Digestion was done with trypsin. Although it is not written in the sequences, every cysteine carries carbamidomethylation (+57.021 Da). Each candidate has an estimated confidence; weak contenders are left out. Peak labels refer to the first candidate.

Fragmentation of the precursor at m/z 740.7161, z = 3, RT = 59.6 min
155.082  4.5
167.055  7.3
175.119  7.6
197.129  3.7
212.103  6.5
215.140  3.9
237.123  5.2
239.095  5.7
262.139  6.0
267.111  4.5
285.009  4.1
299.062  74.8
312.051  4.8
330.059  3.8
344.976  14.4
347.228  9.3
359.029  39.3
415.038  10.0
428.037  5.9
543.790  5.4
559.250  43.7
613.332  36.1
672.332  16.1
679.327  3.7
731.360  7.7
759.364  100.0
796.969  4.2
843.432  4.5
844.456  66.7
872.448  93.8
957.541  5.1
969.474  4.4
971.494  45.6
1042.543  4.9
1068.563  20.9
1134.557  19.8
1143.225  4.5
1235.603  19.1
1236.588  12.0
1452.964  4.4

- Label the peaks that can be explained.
  y3 +SLK at 347.228; y5 +HE at 613.332; y7 +MV at 843.432; y9 +GA at 971.494; y10 +Y at 1134.557; y11 +T at 1235.603; b5 at 559.250; b6 +L at 672.332; b7 +S at 759.364; b8 +I at 872.448; b10^2 +IT at 543.790; b10-18 at 1068.563; a7 at 731.360; int. IT-18 at 197.129; int. IT at 215.140

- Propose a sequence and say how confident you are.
  REGTDLSIITYGAMVHESLK
P(correct): 0.99
Alternative assignments: none in contention

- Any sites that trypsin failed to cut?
  1 altogether: after R1.

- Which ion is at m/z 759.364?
  The ion observed at m/z 759.364 is b7. It represents the first 7 residues (REGTDLS), charge 1+.